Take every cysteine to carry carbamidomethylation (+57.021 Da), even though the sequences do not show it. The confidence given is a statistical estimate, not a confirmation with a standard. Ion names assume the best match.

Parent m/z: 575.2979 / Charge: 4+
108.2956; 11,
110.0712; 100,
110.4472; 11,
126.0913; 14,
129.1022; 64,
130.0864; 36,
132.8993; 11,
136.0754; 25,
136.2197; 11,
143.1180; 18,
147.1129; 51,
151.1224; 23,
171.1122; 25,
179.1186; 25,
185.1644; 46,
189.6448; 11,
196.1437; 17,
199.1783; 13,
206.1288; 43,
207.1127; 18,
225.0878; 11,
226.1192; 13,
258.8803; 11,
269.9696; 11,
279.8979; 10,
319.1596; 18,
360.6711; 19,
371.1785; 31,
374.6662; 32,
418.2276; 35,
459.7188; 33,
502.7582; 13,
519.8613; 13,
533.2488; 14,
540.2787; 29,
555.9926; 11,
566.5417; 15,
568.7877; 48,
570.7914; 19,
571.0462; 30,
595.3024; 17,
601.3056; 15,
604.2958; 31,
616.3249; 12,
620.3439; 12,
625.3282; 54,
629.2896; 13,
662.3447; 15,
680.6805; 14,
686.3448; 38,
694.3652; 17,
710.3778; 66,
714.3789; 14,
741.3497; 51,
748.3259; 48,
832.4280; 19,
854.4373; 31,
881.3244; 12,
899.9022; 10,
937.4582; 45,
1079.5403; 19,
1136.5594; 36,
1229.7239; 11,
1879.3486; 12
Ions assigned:
y1 147.1129
y3 319.1596
y4 418.2276
y5 533.2488
y6 604.2958
y7 741.3497
y7(2+) 371.1785
y8 854.4373
y10 1079.5403
y10(2+) 540.2787
y11 1136.5594
y11(2+) 568.7877
y12(2+) 625.3282
y14(2+) 710.3778
y19(3+) 686.3448
b1 171.1122
y1-H2O 129.1022
y1-NH3 130.0864
y12-H2O(2+) 616.3249
b6-H2O 748.3259
b6-H2O(2+) 374.6662
b8-H2O(2+) 459.7188
b11-H2O(2+) 601.3056
a1 143.1180
prec-H2O(4+) 570.7914
prec-NH3(4+) 571.0462
internal PQ 226.1192
imm(H) 110.0712
Potential peptides:
1. [+42.0106]-KAEEEHLGILGPQLHADVGDK: confident
Molecular formula: C100H160N28O34
Monoisotopic mass: 2297.1652 Da
Precursor error: -1.2 ppm
Order not fixed by the main ion series: E3-L7, G8-I9, P12-Q13, G19-D20

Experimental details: The sample is from Homo sapiens. For digestion, trypsin was used. For these spectra the fragmentation method was HCD.